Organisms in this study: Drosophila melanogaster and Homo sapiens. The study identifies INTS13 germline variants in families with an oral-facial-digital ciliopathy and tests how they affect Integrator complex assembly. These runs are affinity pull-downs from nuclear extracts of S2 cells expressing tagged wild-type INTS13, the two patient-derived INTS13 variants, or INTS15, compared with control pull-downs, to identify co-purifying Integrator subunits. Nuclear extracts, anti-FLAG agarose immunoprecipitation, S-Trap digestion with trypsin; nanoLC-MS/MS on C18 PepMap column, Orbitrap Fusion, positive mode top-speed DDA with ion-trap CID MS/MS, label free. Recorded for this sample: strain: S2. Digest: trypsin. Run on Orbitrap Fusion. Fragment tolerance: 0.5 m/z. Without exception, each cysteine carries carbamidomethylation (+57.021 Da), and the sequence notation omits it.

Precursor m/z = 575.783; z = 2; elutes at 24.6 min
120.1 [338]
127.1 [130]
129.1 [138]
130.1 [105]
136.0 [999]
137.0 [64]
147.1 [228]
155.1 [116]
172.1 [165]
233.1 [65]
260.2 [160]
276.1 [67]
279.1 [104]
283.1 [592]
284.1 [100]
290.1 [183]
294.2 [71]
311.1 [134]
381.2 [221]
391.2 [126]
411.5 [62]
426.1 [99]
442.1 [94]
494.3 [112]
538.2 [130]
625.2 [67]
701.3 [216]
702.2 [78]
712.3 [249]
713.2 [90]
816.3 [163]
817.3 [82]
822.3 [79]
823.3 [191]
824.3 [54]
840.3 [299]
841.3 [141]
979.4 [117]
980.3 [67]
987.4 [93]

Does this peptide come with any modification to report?
The answer is no.

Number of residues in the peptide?
It has 9 residues.

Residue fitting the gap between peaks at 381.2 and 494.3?
A gap of 113.1 fits leucine or isoleucine (L/I), residue mass 113.1.

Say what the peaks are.
Imm-F = 120.1, y1-H2O = 129.1, y1 = 147.1, y2-H2O = 276.1, a2 = 283.1, y2 = 294.2, b2 = 311.1, y3 = 381.2, y4 = 494.3, y5 = 625.2, y6 = 712.3, y6 iso1 = 713.2, y7-H2O = 822.3, y7-NH3 = 823.3, y7-NH3 iso1 = 824.3, y7 or b7-NH3 = 840.3, b8-NH3 or y8 = 987.4

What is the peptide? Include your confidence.
YFQSMISFK
Estimated probability: 99%
Alternative assignments: none close

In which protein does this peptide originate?
Bifunctional lysine-specific demethylase and histidyl-hydroxylase NO66 (NO66, Q7K4H4, Drosophila melanogaster), residues 248 to 256.

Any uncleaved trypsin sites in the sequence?
There are none.